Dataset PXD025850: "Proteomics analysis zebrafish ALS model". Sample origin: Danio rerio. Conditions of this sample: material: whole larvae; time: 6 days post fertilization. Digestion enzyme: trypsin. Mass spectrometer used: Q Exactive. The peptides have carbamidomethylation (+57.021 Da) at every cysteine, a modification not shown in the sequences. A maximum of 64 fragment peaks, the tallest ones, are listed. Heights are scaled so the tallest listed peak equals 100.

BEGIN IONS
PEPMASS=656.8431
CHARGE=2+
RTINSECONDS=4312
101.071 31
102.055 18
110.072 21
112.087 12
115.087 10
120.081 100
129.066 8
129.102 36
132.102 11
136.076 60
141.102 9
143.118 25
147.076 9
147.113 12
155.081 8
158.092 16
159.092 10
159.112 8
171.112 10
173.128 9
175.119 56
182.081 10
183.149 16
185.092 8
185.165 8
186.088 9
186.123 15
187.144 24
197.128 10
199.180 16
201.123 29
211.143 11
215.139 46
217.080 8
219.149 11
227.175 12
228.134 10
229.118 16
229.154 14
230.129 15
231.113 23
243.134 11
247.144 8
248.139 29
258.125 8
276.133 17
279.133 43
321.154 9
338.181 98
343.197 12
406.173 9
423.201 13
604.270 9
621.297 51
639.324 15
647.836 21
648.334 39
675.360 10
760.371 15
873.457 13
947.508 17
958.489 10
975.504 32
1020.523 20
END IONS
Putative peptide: QFFLRPGEYR (confident)
Mods: none | Molecular formula: C62H89N17O15 | Calculated monoisotopic mass: 1311.6724 Da | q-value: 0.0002 | Taxon: Danio rerio | Observed mass: 1311.672 Da
Fragment ions: a1 101.071, E immonium 102.055, R-17 immonium 112.087, F immonium 120.081, Y immonium 136.076, internal-PG 155.081, y1-17 158.092, y1 175.119, a2 248.139, b2-18 258.125, b2 276.133, y2-17 321.154, y2 338.181, b3-17 406.173, b3 423.201, y5-17 604.270, y5 621.297, precursor-18^2 647.836, precursor-17^2 648.334, b5-17 675.360, y6-17 760.371, y7-17 873.457, a8 947.508, b8 975.504, y8-17 1020.523